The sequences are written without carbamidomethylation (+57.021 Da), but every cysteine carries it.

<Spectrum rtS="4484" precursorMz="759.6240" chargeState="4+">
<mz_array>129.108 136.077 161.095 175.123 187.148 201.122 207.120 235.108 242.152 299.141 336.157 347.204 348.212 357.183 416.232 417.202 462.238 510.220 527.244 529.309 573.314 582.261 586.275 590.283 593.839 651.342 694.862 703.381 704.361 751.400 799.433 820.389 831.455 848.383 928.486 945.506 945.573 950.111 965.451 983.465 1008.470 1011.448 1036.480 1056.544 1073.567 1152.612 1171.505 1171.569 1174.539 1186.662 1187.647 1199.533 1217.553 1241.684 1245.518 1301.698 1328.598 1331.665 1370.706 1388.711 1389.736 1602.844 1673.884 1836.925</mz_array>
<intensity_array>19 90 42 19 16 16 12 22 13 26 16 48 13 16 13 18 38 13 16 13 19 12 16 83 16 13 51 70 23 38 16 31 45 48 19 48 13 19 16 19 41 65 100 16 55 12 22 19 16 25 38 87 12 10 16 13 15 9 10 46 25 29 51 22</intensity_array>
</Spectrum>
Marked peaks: {"y3": 347.20, "y4": 462.24, "y5": 590.28, "y6": 703.38, "y7": 831.46, "y7^2": 416.23, "y8": 945.51, "y9": 1073.57, "y10": 1186.66, "y10^2": 593.84, "y11": 1301.70, "y11^2": 651.34, "y12": 1388.71, "y12^2": 694.86, "y13^2": 751.40, "y14": 1602.84, "y15": 1673.88, "y16": 1836.93, "b9": 965.45, "b10": 1036.48, "b11": 1199.53, "y8-NH3": 928.49, "y9-NH3": 1056.54, "y12-H2O": 1370.71, "b10-NH3^2": 510.22, "a2": 161.10, "a10": 1008.47, "int. IS": 201.12, "int. AY": 235.11, "int. LQ": 242.15, "int. YAT": 336.16, "imm. Y": 136.08}
Likeliest peptide: TSPSARDYSAYYATISDLQNKIQDATR (prob. 0.99)
Mods: none
Calculated mass: 3034.4632 Da
Share of listed intensity explained: 65%
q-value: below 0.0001
Observed mass: 3034.467 Da
Residues whose order the peaks leave open: T1-S9, A25-R27

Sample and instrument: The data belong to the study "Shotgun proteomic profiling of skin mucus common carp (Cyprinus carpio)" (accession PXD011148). The material is from Cyprinus carpio. Sample details: material: skin mucus; treatment: Ichthyophthirius multifiliis exposure by cohabitation; time: 1 day post-exposure; group: exposed 1 day. enzyme=trypsin. Instrument of acquisition: TripleTOF 5600.